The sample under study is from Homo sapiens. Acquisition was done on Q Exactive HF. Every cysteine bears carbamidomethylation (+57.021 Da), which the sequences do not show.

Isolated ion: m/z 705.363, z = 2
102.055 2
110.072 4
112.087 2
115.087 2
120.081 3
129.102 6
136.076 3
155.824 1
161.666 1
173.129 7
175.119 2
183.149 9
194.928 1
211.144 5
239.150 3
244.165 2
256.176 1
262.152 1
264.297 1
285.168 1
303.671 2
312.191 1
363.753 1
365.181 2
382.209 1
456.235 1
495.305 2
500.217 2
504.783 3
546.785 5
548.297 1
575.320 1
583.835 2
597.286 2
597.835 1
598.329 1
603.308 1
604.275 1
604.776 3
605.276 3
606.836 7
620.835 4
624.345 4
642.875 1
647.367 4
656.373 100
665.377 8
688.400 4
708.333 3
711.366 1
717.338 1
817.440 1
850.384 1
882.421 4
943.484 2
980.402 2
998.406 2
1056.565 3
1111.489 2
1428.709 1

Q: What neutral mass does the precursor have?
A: 1408.711 Da, found by subtracting 1.00728 from the m/z and multiplying the difference by 2.

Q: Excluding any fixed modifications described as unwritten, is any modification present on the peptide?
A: Yes, as follows: phosphorylation on S5.

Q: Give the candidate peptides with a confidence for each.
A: VRLGS[Phospho]EIRDSVV (99%)

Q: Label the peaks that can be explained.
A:
immonium E: 102.055
immonium R-NH3: 112.087
b2-NH3: 239.150
b2: 256.176
b5-H3PO4: 495.305
b9-H3PO4++: 504.783
b10-H3PO4++: 548.297
y5: 575.320
b10++: 597.286
b11-H3PO4++: 597.835
b11-H3PO4++ isotope: 598.329
y11-H3PO4++: 606.836
b6-H3PO4: 624.345
precursor-H3PO4++: 656.373
y6: 688.400
y7: 817.440
y9-H3PO4: 943.484
y10-H3PO4: 1056.565

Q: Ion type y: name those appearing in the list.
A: y5, y6 and y7.

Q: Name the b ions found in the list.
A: b2 and b10.